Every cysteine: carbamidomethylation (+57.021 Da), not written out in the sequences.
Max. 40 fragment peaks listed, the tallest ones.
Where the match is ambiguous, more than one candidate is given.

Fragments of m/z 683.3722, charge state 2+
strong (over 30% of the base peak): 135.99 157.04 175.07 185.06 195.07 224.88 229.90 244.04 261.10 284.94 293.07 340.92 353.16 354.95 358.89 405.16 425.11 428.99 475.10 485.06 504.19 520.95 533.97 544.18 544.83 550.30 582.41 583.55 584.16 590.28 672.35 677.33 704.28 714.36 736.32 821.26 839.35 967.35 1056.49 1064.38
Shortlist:
1. ALLTQYSSQINK (confidence 90%)
Calculated mass: 1364.7300 Da; Error: -0.1 ppm; Explained intensity: 19%; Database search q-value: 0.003; Order not fixed by the main ion series: A1-L2, L3-T4, Y6-I10, N11-K12
Peak identities:
261.10 → y2 +NK
839.35 → y7
967.35 → y8 +Q
185.06 → b2 +AL
157.04 → a2
135.99 → imm Y

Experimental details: Organism of origin: Trichodesmium erythraeum IMS101. Cleavage enzyme: trypsin. The experiment used Orbitrap Fusion as its mass spectrometer. Fragment masses are of low resolution, good to about 0.5 m/z.